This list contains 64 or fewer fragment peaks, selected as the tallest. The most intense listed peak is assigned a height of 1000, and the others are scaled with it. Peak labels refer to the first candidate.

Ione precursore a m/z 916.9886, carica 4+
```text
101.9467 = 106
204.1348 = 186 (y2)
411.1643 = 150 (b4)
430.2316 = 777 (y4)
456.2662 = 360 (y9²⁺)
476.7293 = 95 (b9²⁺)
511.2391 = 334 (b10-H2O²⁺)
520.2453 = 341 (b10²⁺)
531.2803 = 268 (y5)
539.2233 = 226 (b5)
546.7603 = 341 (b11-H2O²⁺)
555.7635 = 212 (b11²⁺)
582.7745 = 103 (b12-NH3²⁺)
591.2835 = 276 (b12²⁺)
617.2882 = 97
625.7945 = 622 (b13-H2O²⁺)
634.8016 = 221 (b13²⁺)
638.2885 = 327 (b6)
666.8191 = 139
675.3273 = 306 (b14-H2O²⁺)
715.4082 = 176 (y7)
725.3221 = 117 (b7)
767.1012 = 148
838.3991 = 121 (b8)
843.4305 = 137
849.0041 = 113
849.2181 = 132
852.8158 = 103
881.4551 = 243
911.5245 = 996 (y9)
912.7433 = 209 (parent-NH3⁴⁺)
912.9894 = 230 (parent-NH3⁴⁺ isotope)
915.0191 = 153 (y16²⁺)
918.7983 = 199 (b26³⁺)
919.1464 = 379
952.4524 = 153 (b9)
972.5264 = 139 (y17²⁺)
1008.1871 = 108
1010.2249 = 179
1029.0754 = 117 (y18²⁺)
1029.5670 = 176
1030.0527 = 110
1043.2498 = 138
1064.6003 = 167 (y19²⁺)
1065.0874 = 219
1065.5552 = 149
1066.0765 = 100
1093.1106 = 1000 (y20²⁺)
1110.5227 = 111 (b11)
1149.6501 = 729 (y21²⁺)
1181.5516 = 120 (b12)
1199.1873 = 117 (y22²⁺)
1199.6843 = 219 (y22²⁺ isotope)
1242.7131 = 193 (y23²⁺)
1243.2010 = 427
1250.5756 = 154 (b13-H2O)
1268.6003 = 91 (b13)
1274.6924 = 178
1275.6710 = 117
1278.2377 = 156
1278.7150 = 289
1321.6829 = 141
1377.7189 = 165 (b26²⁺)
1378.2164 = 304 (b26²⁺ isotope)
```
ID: SGEHQVSLNSAASVIGALDKD[Methyl]RYEVIPVAITPEGK
Probability correct: 40%
Other contenders: SGEHQVSLNSAASVIGALDKDRYE[Methyl]VIPVAITPEGK (prob. 20%); SGEHQVSLNSAASVIGALDKDR[Methyl]YEVIPVAITPEGK (prob. 15%); SGEHQVSLNSAASVIGALDK[Methyl]DRYEVIPVAITPEGK (prob. 10%); other (prob. 15%)
Positional isomers that this scan does not fully resolve.
Source protein: D-alanine--D-alanine ligase (ddl, A0A1M6G5H6)

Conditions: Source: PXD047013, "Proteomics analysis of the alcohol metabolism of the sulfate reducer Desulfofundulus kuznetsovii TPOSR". Taxonomy: Desulfofundulus sp. TPOSR. Sample conditions: strain: TPOSR (DSM 110707); genome: GCF_011393055.1; material: cells; treatment: lactate (20 mM) as electron donor; time: mid-exponential phase. The protease used was trypsin. Spectra from Orbitrap Exploris 480, fragmentation method HCD.